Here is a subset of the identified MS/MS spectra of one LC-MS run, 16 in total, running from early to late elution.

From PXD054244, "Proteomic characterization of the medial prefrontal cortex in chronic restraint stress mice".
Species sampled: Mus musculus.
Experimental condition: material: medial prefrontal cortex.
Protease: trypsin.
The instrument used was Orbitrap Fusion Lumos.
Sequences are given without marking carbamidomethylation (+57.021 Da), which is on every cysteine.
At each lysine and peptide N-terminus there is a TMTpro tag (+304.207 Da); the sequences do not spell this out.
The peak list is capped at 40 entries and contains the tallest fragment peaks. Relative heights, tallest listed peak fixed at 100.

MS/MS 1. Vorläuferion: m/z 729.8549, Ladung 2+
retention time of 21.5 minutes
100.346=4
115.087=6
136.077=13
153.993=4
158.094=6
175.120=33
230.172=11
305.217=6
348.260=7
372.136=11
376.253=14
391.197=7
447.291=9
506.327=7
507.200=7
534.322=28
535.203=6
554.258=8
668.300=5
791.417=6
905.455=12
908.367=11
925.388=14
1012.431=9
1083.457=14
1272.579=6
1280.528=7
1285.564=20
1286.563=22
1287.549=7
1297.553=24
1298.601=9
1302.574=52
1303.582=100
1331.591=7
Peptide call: AASPCNYSER - 0.99
Molecular formula: C54[13C]7H96N16[15N]2O21S
Mass error: +4.0 ppm
Cleavages seen: 7 of 9
Protein match: Brain-enriched guanylate kinase-associated protein (Begain, Q68EF6)
Location: 439-448
Peak annotations: Y immonium 136.077, y1-NH3 158.094, y1 175.120, tag ion 305.217, a1 348.260, internal PCN 372.136, b1 376.253, y3 391.197, b2 447.291, a3 506.327, b3 534.322, internal PCNY 535.203, y4 554.258, y5 668.300, b5 791.417, b6 905.455, y7-NH3 908.367, y7 925.388, y8 1012.431, y9 1083.457

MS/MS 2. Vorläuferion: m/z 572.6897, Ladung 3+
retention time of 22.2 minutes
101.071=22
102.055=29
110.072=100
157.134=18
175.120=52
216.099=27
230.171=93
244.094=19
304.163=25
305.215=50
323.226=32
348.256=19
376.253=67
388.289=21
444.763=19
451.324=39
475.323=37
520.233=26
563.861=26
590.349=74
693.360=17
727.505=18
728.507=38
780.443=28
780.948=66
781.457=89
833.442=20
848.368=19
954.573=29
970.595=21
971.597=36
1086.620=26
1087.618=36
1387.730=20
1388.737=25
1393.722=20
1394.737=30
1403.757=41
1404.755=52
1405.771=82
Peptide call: GIDDQKK - 0.90
Molecular formula: C57[13C]21H133N13[15N]6O22
Mass error: +4.3 ppm
Cleavages seen: 4 of 6
Protein match: Spliceosome-associated protein CWC15 homolog (Cwc15, Q9JHS9)
Location: 200-206
Peak annotations: Q immonium 101.071, tag ion 305.215, y1 451.324, b2 475.323, y4^2 563.861, b3 590.349, b5 833.442

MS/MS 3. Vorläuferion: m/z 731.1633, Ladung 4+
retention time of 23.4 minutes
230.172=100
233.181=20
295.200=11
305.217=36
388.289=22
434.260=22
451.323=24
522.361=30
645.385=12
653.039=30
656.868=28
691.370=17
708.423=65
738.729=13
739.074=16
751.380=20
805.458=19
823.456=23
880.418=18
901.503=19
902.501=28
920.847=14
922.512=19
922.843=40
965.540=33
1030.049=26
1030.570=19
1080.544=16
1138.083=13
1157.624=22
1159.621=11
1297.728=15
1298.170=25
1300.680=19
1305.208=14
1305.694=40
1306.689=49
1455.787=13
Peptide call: ESTEEKPKDAADGEAK - 0.99
Molecular formula: C101[13C]28H213N23[15N]8O43
Mass error: +3.6 ppm
Cleavages seen: 10 of 15
Protein match: Brain acid soluble protein 1 (Basp1, Q91XV3)
Location: 53-68
Peak annotations: tag ion 305.217, b1 434.260, y1 451.323, y2 522.361, b9^3 653.039, b6^2 656.868, y4 708.423, b12^3 738.729, b4 751.380, y10^2 805.458, y5 823.456, b5 880.418, y7 965.540, y8 1080.544

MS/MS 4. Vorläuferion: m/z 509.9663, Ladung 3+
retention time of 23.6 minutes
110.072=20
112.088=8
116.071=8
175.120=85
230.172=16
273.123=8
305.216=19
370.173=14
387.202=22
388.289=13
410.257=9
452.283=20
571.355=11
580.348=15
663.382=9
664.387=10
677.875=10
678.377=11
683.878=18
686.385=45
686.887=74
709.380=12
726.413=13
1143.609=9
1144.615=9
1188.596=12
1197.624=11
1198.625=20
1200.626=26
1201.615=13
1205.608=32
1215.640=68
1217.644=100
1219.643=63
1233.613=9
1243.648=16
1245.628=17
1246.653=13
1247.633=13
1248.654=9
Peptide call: FQEKPDR - 0.99
Molecular formula: C56[13C]14H112N14[15N]4O19
Mass error: +4.5 ppm
Cleavages seen: 5 of 6
Protein match: Secernin-1 (Scrn1, Q9CZC8)
Location: 337-343
Peak annotations: R-NH3 immonium 112.088, y1 175.120, y2-NH3 273.123, tag ion 305.216, y3-NH3 370.173, y3 387.202, y4^2 410.257, b1 452.283, b4^2 571.355, b2 580.348, b3 709.380

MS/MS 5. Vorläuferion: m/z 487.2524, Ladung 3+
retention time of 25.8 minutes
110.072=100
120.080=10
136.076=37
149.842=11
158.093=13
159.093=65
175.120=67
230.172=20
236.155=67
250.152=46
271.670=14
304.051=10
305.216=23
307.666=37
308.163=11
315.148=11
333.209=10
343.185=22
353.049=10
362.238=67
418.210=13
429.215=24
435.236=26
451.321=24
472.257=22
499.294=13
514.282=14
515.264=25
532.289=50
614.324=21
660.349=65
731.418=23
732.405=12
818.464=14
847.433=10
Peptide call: GHDWGAPPYR - 0.99
Molecular formula: C61[13C]7H95N17[15N]2O17
Mass error: +1.7 ppm
Cleavages seen: 8 of 9
Protein match: Sushi domain-containing protein 2 (Susd2, Q9DBX3)
Location: 386-395
Peak annotations: H immonium 110.072, Y immonium 136.076, y1-NH3 158.093, W immonium 159.093, y1 175.120, b2^2 250.152, tag ion 305.216, b3^2 307.666, internal WGA 315.148, b1 362.238, y3-NH3 418.210, b5^2 429.215, y3 435.236, b2 499.294, y4-H2O 514.282, y4-NH3 515.264, y4 532.289, b3 614.324, y6 660.349

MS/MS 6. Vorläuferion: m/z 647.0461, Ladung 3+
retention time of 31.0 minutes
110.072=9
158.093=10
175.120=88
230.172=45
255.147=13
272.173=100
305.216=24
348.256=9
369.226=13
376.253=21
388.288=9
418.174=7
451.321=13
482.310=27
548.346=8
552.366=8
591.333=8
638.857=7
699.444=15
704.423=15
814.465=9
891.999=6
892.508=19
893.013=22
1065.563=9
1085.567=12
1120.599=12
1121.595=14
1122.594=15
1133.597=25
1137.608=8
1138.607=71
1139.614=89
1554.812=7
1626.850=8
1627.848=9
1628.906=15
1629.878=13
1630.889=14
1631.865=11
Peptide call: AMGKEDFTK - 0.90
Molecular formula: C68[13C]21H146N14[15N]6O24S
Mass error: +5.1 ppm
Cleavages seen: 5 of 8
Protein match: Dihydropyrimidinase-related protein 5 (Dpysl5, Q9EQF6)
Location: 335-343
Peak annotations: tag ion 305.216, a1 348.256, b1 376.253, y1 451.321, y2 552.366, y3 699.444, y4 814.465

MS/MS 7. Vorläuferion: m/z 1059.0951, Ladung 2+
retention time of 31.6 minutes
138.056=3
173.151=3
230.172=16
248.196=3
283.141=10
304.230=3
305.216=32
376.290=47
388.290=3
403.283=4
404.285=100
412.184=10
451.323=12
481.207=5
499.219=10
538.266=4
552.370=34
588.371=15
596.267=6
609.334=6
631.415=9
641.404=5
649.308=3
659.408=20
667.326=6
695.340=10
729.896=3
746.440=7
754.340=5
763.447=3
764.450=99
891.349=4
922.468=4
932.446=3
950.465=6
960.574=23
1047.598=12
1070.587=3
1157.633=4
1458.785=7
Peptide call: VPSAPGQESPVPDTK - 0.99
Molecular formula: C81[13C]14H155N19[15N]4O30
Mass error: +4.5 ppm
Cleavages seen: 8 of 14
Protein match: Microtubule-associated protein 1A (Map1a, Q9QYR6)
Location: 1781-1795
Peak annotations: internal PGQ 283.141, tag ion 305.216, a1 376.290, b1 404.285, internal PGQE 412.184, y1 451.323, internal PGQES 499.219, internal PSAPGQ 538.266, y2 552.370, b3 588.371, internal PGQESP 596.267, a4 631.415, b4-H2O 641.404, b4 659.408, y11^2 729.896, y4-H2O 746.440, y4 764.450, y6 960.574, y7 1047.598, b8 1070.587, y11 1458.785

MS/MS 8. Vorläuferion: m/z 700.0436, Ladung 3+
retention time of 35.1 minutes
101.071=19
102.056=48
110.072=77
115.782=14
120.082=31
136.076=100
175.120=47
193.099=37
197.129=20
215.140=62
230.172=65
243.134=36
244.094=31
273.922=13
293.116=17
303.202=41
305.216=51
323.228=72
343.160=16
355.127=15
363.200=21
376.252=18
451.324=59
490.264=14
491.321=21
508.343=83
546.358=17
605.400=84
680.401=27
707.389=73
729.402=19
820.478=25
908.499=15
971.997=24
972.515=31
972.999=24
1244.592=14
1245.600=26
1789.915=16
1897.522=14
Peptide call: SVSEINSDDELPGK - 0.90
Molecular formula: C77[13C]14H150N18[15N]4O33
Mass error: +0.1 ppm
Cleavages seen: 6 of 13
Protein match: TATA element modulatory factor (Tmf1, B9EKI3)
Location: 334-347
Peak annotations: E immonium 102.056, y3^2 303.202, tag ion 305.216, y1 451.324, b2 491.321, y2 508.343, y3 605.400, b4 707.389, b5 820.478

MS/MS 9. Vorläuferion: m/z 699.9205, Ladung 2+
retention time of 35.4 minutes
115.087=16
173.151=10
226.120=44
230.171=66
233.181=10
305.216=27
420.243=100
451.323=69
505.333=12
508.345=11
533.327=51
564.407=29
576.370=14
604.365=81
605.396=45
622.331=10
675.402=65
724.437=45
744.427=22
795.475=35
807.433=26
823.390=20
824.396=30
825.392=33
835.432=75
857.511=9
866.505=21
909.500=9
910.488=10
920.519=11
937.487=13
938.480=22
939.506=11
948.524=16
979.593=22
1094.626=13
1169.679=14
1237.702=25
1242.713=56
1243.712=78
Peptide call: DLAACIK - 0.99
Molecular formula: C49[13C]14H109N11[15N]4O17S
Mass error: +4.8 ppm
Cleavages seen: 6 of 6
Protein match: Isocitrate dehydrogenase [NADP] cytoplasmic (Idh1, O88844)
Location: 375-381
Peak annotations: tag ion 305.216, b1 420.243, y1 451.323, a2 505.333, b2 533.327, y2 564.407, a3 576.370, b3 604.365, b4 675.402, y3 724.437, y4 795.475, a5 807.433, b5 835.432, y5 866.505, a6 920.519, b6 948.524, y6 979.593

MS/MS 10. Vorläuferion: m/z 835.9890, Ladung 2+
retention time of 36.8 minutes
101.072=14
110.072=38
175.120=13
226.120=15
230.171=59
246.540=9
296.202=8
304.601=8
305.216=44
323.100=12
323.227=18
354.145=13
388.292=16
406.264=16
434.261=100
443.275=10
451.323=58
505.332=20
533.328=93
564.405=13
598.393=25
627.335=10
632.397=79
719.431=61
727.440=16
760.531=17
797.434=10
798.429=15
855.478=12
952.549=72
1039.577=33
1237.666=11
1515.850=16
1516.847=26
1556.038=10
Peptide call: EVVSPQEFK - 0.99
Molecular formula: C64[13C]14H125N13[15N]4O22
Mass error: +5.9 ppm
Cleavages seen: 7 of 8
Protein match: Neural cell adhesion molecule 2 (Ncam2, O35136)
Location: 119-127
Peak annotations: Q immonium 101.072, internal PQ 226.120, tag ion 305.216, a1 406.264, b1 434.261, y1 451.323, a2 505.332, b2 533.328, y2 598.393, b3 632.397, b4 719.431, y3 727.440, y5 952.549, y6 1039.577

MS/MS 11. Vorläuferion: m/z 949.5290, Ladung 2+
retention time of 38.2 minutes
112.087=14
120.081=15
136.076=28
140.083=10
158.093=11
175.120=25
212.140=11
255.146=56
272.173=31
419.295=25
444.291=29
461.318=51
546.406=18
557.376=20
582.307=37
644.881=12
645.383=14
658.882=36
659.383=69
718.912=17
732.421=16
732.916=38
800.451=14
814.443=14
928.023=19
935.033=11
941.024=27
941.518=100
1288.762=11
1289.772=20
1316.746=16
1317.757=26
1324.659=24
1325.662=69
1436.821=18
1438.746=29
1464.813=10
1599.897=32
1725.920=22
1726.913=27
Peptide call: RIPQSTLSEFYPR - 0.99
Molecular formula: C80[13C]7H137N21[15N]2O24
Mass error: +2.7 ppm
Cleavages seen: 6 of 12
Protein match: V-type proton ATPase subunit B, brain isoform (Atp6v1b2, P62814)
Location: 494-506
Peak annotations: R-NH3 immonium 112.087, F immonium 120.081, Y immonium 136.076, y1-NH3 158.093, y1 175.120, y2-NH3 255.146, y2 272.173, b1 461.318, a2 546.406, b2-NH3 557.376, y4 582.307, b9^2 658.882, b10^2 732.421, precursor-NH3^2 941.024, a9 1288.762, b9 1316.746, b9 13C 1317.757, y11 1324.659

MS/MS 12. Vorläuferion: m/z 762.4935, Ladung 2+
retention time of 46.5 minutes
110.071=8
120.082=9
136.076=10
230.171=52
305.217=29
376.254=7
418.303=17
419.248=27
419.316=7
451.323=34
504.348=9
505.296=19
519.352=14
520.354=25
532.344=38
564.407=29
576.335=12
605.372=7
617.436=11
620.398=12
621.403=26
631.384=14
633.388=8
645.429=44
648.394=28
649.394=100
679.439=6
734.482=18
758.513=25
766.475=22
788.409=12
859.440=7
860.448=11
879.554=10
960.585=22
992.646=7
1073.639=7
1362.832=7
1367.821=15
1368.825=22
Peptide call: NLLISDLK - 0.98
Molecular formula: C57[13C]14H124N12[15N]4O19
Mass error: +9.5 ppm
Cleavages seen: 6 of 7
Protein match: Nucleolar protein 4 (Nol4, P60954)
Location: 334-341
Peak annotations: tag ion 305.217, y1 451.323, a2 504.348, b2 532.344, y2 564.407, a3 617.436, b3 645.429, y3 679.439, b4 758.513, y4 766.475, y5 879.554, b6 960.585, y6 992.646

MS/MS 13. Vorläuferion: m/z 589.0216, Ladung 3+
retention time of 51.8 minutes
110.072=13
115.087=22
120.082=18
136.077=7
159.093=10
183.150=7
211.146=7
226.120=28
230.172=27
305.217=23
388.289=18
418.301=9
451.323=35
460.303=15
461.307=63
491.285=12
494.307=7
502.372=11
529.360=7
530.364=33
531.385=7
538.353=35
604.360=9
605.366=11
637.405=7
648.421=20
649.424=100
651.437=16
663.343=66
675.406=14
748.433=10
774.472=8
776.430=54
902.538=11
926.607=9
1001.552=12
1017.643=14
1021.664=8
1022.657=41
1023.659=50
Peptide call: WGDLPQIISK - 0.99
Molecular formula: C70[13C]14H135N15[15N]4O21
Mass error: -0.1 ppm
Cleavages seen: 6 of 9
Protein match: Nesprin-1 (Syne1, Q6ZWR6)
Location: 1744-1753
Peak annotations: W immonium 159.093, tag ion 305.217, y1 451.323, y2 538.353, y3 651.437, b3 663.343, a4 748.433, b4 776.430, b6 1001.552

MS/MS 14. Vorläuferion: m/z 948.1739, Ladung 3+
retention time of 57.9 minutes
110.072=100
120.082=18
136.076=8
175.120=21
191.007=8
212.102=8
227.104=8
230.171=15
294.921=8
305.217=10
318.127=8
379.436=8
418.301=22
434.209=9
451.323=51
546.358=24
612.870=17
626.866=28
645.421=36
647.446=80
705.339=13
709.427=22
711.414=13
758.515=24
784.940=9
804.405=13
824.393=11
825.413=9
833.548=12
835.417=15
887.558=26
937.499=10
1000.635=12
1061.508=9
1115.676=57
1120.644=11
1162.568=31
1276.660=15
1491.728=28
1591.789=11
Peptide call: LQVLELDHVSEITQEVAAEVCR - 0.99
Molecular formula: C116[13C]7H205N31[15N]2O41S
Mass error: +4.6 ppm
Cleavages seen: 14 of 21
Protein match: F-box only protein 41 (Fbxo41, Q6NS60)
Location: 768-789
Peak annotations: H immonium 110.072, y1 175.120, tag ion 305.217, y2-NH3 318.127, b1 418.301, b2 546.358, b8^2 626.866, b3 645.421, y6 705.339, b10-NH3^2 711.414, b4 758.515, y7 804.405, b5 887.558, b6 1000.635, y9 1061.508, b7 1115.676, y10 1162.568, y13 1491.728

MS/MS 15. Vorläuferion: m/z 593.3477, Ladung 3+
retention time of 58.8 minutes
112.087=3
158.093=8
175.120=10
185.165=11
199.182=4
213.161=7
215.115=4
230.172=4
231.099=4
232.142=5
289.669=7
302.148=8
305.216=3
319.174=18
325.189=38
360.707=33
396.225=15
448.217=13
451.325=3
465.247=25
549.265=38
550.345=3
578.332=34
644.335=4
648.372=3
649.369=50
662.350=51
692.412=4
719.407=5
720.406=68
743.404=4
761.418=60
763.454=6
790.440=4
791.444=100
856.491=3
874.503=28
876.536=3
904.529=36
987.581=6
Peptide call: CLAAALIVLTESGR - 0.99
Molecular formula: C71[13C]7H137N19[15N]2O23S
Mass error: +6.8 ppm
Cleavages seen: 13 of 13
Protein match: Isoform M1 of Pyruvate kinase PKM (Pkm, P52480-2)
Location: 423-436
Peak annotations: R-NH3 immonium 112.087, y1-NH3 158.093, y1 175.120, internal IV-CO 185.165, internal IV 213.161, y2-NH3 215.115, internal TE 231.099, y2 232.142, y3-NH3 302.148, tag ion 305.216, y3 319.174, y4 448.217, b1 465.247, y5 549.265, b2 578.332, y6-H2O 644.335, b3 649.369, y6 662.350, a4 692.412, b4 720.406, y7-H2O 743.404, y7 761.418, a5 763.454, b5 791.444, y8-H2O 856.491, y8 874.503, a6 876.536, b6 904.529, y9 987.581

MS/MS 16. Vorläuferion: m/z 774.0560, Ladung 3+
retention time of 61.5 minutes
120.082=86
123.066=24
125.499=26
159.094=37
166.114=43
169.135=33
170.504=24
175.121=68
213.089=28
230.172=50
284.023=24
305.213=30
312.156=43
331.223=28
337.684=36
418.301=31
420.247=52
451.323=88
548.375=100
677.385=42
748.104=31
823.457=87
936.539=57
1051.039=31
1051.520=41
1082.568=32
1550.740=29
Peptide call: LFEELAM[+15.9949]DVYDEVDRR - 0.90
Molecular formula: C95[13C]7H159N23[15N]2O34S
Mass error: +3.6 ppm
Cleavages seen: 7 of 15
Peak annotations: F immonium 120.082, y2^2 166.114, y1 175.121, tag ion 305.213, y2 331.223, y5^2 337.684, b1 418.301, b4 823.457, b5 936.539, y8 1051.520